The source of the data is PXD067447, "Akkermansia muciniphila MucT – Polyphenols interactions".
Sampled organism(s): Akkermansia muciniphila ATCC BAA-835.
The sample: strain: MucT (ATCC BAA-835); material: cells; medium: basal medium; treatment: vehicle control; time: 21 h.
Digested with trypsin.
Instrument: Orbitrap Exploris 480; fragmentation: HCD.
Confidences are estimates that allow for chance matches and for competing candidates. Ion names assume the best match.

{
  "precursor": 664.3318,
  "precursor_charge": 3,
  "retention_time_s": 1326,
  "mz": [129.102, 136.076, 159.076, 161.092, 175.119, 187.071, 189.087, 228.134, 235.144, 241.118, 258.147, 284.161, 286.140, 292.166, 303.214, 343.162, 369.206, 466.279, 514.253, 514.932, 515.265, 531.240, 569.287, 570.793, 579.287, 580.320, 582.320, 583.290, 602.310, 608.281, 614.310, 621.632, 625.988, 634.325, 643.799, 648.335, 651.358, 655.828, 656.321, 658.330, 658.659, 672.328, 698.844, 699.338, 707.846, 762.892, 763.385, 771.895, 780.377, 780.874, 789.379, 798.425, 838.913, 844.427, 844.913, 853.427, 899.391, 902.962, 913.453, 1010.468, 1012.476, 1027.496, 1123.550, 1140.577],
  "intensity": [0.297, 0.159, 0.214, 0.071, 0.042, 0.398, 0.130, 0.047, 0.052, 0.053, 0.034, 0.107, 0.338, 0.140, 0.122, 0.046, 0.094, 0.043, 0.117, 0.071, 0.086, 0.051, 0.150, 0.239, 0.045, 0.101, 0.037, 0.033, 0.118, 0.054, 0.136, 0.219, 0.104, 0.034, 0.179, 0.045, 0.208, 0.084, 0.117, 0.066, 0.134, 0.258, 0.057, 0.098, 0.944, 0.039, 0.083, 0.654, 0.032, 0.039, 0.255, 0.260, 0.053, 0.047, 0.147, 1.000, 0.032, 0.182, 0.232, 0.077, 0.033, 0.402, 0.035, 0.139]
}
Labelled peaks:
303.214 → y2 +RK
369.206 → y5 2+ +YRD
515.265 → y7 2+ +YE
579.287 → y8 2+ +Q
672.328 → y9 2+ +W
707.846 → y10 2+ +A
771.895 → y11 2+ +K
853.427 → y12 2+ +Y
569.287 → y12 3+
902.962 → y13 2+ +V
602.310 → y13 3+
625.988 → y14 3+ +A
187.071 → b2 +DA
286.140 → b3 +V
648.335 → b6 +YKA
129.102 → y1-H2O
1012.476 → y7-NH3
698.844 → y10-H2O 2+
699.338 → y10-NH3 2+
762.892 → y11-H2O 2+
763.385 → y11-NH3 2+
844.427 → y12-H2O 2+
844.913 → y12-NH3 2+
159.076 → a2
258.147 → a3
658.330 → parent-H2O 3+
658.659 → parent-NH3 3+
292.166 → YK internal
136.076 → imm. Y
Best hit: DAVYKAWQYEYRDRK [0.99]
PTMs: none
Monoisotopic mass: 1989.9697 Da
Precursor mass error: +1.9 ppm
Intensity explained: 61%
Protein match: Large ribosomal subunit protein bL20 (rplT, B2ULJ1)
Species: Akkermansia muciniphila
Stretches of unproven order: Y9-E10, Y11-D13, R14-K15
Apparently also in the isolation window: TSLNDFANYRK, 2+, precursor 664.83. Ions: b2 189.087, y3 466.279, b5 531.240, y4 580.320, y5 651.358, y6 798.425, y7 913.453, y8 1027.496, y9 1140.577